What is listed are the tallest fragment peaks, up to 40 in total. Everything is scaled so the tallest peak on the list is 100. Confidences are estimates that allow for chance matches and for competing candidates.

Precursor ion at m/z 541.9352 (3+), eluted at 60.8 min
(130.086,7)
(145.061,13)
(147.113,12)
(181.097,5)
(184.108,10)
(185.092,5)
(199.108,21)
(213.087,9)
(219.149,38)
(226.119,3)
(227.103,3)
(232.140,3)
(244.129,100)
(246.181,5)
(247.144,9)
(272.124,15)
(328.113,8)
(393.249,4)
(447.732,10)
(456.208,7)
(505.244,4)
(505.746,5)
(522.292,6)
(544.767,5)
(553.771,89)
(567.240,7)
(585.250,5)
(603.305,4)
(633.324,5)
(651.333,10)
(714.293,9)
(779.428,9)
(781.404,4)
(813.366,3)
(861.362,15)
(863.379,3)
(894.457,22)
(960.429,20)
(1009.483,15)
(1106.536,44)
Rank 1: [Carbamidomethyl]-DVFVPDDKEEFVK, 70%
Peak annotations: 130.09 is y1-NH3, 145.06 is a1, 147.11 is y1, 185.09 is internal PD-CO, 213.09 is internal PD, 219.15 is internal VF-CO, 244.13 is a2, 246.18 is y2, 247.14 is internal VF, 272.12 is b2, 328.11 is internal PDD, 393.25 is y3, 447.73 is y7²⁺, 456.21 is internal PDDK, 505.24 is y8²⁺, 505.75 is y8²⁺+i, 522.29 is y4, 544.77 is y9-H2O²⁺, 553.77 is y9²⁺, 585.25 is internal PDDKE, 603.31 is y10²⁺, 633.32 is y5-H2O, 651.33 is y5, 714.29 is internal PDDKEE, 779.43 is y6, 894.46 is y7, 1009.48 is y8, 1106.54 is y9

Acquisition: The sample material stems from Mus musculus. Digestion protease: trypsin. MS/MS acquired on Q Exactive.